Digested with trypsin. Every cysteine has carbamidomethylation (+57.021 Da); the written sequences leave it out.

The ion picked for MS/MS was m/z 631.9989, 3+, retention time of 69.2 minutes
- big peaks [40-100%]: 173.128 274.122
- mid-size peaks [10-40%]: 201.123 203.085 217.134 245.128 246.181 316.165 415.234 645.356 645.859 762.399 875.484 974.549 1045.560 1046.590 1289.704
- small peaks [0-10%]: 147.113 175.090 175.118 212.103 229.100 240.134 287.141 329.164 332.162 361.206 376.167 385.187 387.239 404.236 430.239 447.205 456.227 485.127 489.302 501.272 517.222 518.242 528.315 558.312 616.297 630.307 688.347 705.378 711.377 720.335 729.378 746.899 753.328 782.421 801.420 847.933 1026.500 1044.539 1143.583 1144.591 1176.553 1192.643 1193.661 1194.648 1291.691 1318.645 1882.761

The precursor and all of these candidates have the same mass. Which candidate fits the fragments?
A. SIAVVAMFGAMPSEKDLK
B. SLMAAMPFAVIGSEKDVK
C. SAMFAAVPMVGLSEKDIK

B
Matching b and y ions: 3 for A, 13 for B and 1 for C.

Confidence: confident
Matched peaks:
ion	m/z
y1	147.113
y2	246.181
y3	361.206
y4	489.302
y6	705.378
y7	762.399
y8	875.484
y9	974.549
y11	1192.643
y12	1289.704
y12^2+	645.356
b2	201.123
b3	332.162
y6-17	688.347
b4-18	385.187
b5-18	456.227
a2	173.128
int(MA-28)	175.090
int(MA)	203.085
int(PF-28)	217.134
int(MP)	229.100
int(PF)	245.128
int(MAA)	274.122
int(PFA)	316.165
int(MPF)	376.167
int(PFAV)	415.234
int(AMPF)	447.205
int(PFAVI)	528.315